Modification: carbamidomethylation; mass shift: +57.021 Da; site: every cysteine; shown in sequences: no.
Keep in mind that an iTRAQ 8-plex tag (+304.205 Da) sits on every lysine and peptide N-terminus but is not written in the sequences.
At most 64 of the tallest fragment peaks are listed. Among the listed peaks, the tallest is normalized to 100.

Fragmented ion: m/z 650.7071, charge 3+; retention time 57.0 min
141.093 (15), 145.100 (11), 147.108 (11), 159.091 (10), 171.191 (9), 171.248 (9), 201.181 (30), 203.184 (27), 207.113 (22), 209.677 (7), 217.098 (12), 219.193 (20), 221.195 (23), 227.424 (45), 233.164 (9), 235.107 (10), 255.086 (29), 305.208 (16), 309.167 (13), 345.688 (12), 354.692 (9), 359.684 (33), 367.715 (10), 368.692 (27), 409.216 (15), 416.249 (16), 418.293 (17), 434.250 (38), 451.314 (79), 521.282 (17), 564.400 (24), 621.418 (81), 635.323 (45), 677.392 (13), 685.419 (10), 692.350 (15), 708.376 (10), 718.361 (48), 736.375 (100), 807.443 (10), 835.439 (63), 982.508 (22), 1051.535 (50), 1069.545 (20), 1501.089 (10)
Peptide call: ESNTVFSFLGLK (prob. 99%)
Mods: only the fixed ones
Calculated mass: 1949.1083 Da
Error: -4.5 ppm
Matched intensity: 58%
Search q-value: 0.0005
Neutral mass: 1949.099 Da
Order not fixed by the main ion series: F8-L9
Explained peaks: y1 = 451.314, y2 = 564.400, y3 = 621.418, b1 = 434.250, b2 = 521.282, b3 = 635.323, b4 = 736.375, b5 = 835.439, b6 = 982.508, b7 = 1069.545, b4-H2O = 718.361, b7-H2O = 1051.535, a4 = 708.376, a5 = 807.443, internal FS-CO = 207.113, internal FS = 235.107, cleaved tag = 305.208

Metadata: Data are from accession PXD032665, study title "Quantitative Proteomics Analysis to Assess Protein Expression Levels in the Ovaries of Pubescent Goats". The sample comes from Capra hircus. Digest: trypsin. The experiment used Q Exactive HF as its mass spectrometer.